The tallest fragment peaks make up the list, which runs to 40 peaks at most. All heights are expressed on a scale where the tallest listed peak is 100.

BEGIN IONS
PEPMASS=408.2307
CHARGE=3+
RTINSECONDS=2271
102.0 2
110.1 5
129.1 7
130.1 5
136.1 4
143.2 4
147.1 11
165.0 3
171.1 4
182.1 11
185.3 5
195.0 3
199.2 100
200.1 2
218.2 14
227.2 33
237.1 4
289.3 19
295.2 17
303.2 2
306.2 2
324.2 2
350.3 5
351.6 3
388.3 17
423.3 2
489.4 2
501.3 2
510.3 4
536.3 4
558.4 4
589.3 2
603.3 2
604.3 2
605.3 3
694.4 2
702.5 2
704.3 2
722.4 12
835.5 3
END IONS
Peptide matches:
1. LVHGEEGLVAAK: 0.99
Elemental formula: C54H91N15O17; Measured neutral mass: 1221.670 Da; Order taken from the database: L1-H3, G4-E5
Identified fragments: [(110.1, "imm. H"), (129.1, "y1-H2O"), (147.1, "y1"), (185.3, "a2"), (218.2, "y2"), (289.3, "y3"), (324.2, "b6-H2O^2"), (350.3, "b3"), (388.3, "y4"), (501.3, "y5"), (536.3, "b5"), (558.4, "y6"), (722.4, "b7"), (835.5, "b8")]

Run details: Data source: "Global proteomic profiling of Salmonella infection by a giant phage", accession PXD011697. Recorded for this sample: organism: Salmonella enterica serovar Typhimurium; material: cells; medium: M9CA medium with glucose. Peptides were produced with trypsin as the protease. Instrument for these spectra: Orbitrap Fusion Lumos. MS2 resolution: low (0.5 m/z tolerance).